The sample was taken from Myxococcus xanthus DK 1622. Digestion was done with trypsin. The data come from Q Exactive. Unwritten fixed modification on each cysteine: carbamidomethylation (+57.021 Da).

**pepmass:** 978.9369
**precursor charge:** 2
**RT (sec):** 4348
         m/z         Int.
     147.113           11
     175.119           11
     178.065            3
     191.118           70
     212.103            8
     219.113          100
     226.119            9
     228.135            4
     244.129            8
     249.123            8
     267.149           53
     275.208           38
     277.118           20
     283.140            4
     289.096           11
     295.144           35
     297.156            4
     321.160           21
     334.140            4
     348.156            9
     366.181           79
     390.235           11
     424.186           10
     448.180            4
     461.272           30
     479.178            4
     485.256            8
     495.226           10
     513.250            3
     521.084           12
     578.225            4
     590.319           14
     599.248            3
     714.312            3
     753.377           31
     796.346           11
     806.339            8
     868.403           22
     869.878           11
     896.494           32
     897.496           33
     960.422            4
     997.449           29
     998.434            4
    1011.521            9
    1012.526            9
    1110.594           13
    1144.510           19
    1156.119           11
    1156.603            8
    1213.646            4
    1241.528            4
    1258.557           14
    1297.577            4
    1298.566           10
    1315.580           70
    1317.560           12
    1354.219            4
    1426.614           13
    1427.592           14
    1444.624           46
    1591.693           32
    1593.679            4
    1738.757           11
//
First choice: AFFFEGNFEDYEADKK
How sure: very high
Not ruled out: none
PTMs: none; Elemental formula: C92H121N19O29; Matched intensity: 76%; Bond coverage: 14 of 15; Source protein: Energy-dependent translational throttle protein EttA (mac1, Q1DEU5); Location: 523-538; Species: Myxococcus xanthus
Fragment annotation: 147.113 (y(1)), 191.118 (a(2)), 219.113 (b(2)), 244.129 (DK internal), 249.123 (FE-CO internal), 267.149 (FF-CO internal), 275.208 (y(2)), 277.118 (FE internal), 295.144 (FF internal), 334.140 (FEG internal), 366.181 (b(3)), 390.235 (y(3)), 424.186 (FFE internal), 448.180 (FEGN internal), 461.272 (y(4)), 479.178 (DYEA internal), 485.256 (a(4)), 513.250 (b(4)), 590.319 (y(5)), 753.377 (y(6)), 796.346 (y(13)++), 868.403 (y(7)), 869.878 (y(14)++), 960.422 (b(8)), 997.449 (y(8)), 1144.510 (y(9)), 1241.528 (y(10)-NH3), 1258.557 (y(10)), 1297.577 (y(11)-H2O), 1298.566 (y(11)-NH3), 1315.580 (y(11)), 1426.614 (y(12)-H2O), 1427.592 (y(12)-NH3), 1444.624 (y(12)), 1591.693 (y(13)), 1738.757 (y(14))